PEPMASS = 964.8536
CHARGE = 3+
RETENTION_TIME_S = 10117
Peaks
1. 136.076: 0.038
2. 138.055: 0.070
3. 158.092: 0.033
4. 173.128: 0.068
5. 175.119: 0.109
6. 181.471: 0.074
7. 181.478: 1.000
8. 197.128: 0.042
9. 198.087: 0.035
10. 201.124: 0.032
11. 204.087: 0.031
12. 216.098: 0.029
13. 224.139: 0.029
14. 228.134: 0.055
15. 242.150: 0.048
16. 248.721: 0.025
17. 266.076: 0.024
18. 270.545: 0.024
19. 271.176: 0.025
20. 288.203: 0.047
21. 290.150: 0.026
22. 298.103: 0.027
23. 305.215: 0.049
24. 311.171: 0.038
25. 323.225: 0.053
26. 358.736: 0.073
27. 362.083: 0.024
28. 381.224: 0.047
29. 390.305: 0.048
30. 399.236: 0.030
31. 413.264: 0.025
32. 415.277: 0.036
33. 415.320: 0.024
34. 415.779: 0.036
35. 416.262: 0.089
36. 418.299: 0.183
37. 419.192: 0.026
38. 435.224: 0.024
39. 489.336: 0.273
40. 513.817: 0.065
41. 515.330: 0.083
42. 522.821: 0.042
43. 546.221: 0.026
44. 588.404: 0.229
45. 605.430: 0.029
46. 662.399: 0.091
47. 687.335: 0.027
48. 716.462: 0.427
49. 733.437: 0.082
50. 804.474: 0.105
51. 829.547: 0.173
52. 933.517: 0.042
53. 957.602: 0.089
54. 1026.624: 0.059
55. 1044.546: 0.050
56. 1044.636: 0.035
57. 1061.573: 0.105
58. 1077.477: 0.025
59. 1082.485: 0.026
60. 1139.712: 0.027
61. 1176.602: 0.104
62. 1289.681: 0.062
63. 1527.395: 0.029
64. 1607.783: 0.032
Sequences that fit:
- [TMTpro]-IAVQLQSIEADMLDQEAAFVQIR | 0.99
Formula: C121[13C]7H211N31[15N]2O40S
Precursor error: +0.1 ppm
Share of listed intensity explained: 59%
Backbone bonds with an ion: 18 of 22
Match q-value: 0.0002
From protein: Golgin subfamily A member 3 (Golga3, P55937)
Order taken from the database: I8-M12
What each peak is: 175.119 [y1], 288.203 [y2], 416.262 [y3], 515.330 [y4], 662.399 [y5], 733.437 [y6], 804.474 [y7], 933.517 [y8], 1061.573 [y9], 1176.602 [y10], 1289.681 [y11], 418.299 [b1], 489.336 [b2], 588.404 [b3], 716.462 [b4], 829.547 [b5], 957.602 [b6], 1044.636 [b7], 158.092 [y1-17], 271.176 [y2-17], 399.236 [y3-17], 1044.546 [y9-17], 1026.624 [b7-18], 1139.712 [b8-18], 390.305 [a1], 173.128 [internal SI-28], 198.087 [internal QS-18], 201.124 [internal SI], 216.098 [internal QS], 228.134 [internal VQ], 242.150 [internal QL], 290.150 [internal AAF], 419.192 [internal EAAF], 305.215 [whole tag]

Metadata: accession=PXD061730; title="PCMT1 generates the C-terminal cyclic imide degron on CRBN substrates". Species in the dataset: Homo sapiens and Mus musculus. The sample: run type: fraction series; material: hippocampus; tmt channels: wild type and Crbn knockout mice (4 each); fraction: 10. Proteolysis was carried out with trypsin. Spectra from Orbitrap Eclipse, fragmentation method HCD.